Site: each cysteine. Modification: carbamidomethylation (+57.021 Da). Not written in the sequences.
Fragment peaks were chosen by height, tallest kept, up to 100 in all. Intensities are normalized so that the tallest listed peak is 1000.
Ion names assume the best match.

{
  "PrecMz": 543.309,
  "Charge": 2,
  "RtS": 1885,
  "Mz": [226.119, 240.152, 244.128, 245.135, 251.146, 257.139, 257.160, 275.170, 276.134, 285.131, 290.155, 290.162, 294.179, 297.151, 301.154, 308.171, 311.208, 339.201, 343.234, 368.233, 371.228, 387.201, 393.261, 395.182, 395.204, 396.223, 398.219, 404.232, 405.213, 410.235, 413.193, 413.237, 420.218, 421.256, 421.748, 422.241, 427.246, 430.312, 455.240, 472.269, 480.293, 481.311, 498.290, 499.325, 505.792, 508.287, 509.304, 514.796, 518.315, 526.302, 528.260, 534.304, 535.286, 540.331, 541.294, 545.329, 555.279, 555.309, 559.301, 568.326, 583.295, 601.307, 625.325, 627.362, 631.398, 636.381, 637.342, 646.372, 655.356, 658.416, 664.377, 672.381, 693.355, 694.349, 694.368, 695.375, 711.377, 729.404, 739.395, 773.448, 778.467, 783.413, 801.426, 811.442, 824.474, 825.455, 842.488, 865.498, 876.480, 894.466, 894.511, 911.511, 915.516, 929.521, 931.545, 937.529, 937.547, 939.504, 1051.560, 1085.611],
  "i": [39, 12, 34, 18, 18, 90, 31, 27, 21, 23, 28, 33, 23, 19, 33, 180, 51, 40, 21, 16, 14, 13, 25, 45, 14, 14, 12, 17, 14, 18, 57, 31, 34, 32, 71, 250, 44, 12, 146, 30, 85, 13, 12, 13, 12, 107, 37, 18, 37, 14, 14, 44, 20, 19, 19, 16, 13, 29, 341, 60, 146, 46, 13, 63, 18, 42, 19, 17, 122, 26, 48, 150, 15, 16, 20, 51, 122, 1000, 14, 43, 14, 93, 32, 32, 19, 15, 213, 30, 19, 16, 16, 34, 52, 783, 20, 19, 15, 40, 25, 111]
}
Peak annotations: 275.170 [y2+] | 422.241 [y3+] | 559.301 [y4+] | 672.381 [y5+] | 729.404 [y6+] | 842.488 [y7+] | 421.748 [y7++] | 929.521 [y8+] | 514.796 [y9++] | 244.128 [b3+] | 664.377 [b7+] | 811.442 [b8+] | 939.504 [b9+] | 257.160 [y2-H2O+] | 404.232 [y3-H2O+] | 405.213 [y3-NH3+] | 655.356 [y5-NH3+] | 825.455 [y7-NH3+] | 413.237 [y7-NH3++] | 911.511 [y8-H2O+] | 505.792 [y9-H2O++] | 226.119 [b3-H2O+] | 339.201 [b4-H2O+] | 396.223 [b5-H2O+] | 509.304 [b6-H2O+] | 646.372 [b7-H2O+] | 636.381 [a7+] | 534.304 [precursor-H2O++] | 1085.611 [precursor+] | 276.134 [internal FQ] | 308.171 [internal GLH] | 371.228 [internal SIGL] | 398.219 [internal LHF] | 413.193 [internal HFQ] | 421.256 [internal IGLH] | 455.240 [internal GLHF]
Candidates, best first:
#1 GVSIGLHFQK [near certain, 99%]
PTMs: none | Elemental formula: C50H80N14O13 | Explained intensity: 66% | Bond coverage: 9 of 9 | Source protein: AIM24 family protein (CCNA_01172, A0A0H3C5S8) | Position in protein: 143-152 | Taxon: Caulobacter vibrioides

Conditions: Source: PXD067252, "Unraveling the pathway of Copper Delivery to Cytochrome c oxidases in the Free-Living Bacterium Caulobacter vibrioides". The sample is from Caulobacter vibrioides NA1000. Conditions of this sample: strain: NA1000; material: whole cells. Digestion enzyme: trypsin. The spectra were recorded on timsTOF Pro.